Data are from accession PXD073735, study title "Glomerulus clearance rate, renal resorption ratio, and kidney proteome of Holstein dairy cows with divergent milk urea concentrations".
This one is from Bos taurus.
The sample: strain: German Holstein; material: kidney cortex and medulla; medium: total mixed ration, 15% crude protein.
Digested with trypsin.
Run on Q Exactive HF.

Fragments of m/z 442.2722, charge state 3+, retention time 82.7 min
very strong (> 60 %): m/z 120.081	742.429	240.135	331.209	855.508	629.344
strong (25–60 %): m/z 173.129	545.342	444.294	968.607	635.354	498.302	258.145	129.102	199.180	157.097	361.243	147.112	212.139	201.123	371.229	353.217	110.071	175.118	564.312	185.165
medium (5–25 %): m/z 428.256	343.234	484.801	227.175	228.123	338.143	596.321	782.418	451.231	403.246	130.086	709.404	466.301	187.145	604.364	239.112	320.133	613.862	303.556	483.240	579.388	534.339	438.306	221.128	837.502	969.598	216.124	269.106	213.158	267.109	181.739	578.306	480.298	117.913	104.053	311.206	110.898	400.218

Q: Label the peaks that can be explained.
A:
m/z 147.112: y1 +K
m/z 361.243: y3 +TL
m/z 498.302: y4 +H
m/z 629.344: y5 +M
m/z 742.429: y6 +I
m/z 855.508: y7 +L
m/z 428.256: y7 2+
m/z 968.607: y8 +L
m/z 484.801: y8 2+
m/z 534.339: y9 2+ +V
m/z 157.097: b2 +VG
m/z 258.145: b3 +T
m/z 130.086: y1-NH3
m/z 343.234: y3-H2O
m/z 480.298: y4-H2O
m/z 837.502: y7-H2O
m/z 604.364: y11-H2O 2+
m/z 240.135: b3-H2O
m/z 129.102: a2
m/z 173.129: TV-CO internal
m/z 185.165: VL-CO internal
m/z 199.180: LL-CO internal
m/z 201.123: TV internal
m/z 213.158: VL internal
m/z 227.175: LL internal
m/z 239.112: HT internal
m/z 269.106: MH internal
m/z 371.229: GTVL internal
m/z 483.240: IMHT internal
m/z 104.053: immonium M
m/z 110.071: immonium H

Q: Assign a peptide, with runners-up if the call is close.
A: VGTVLLIMHTLK (0.99)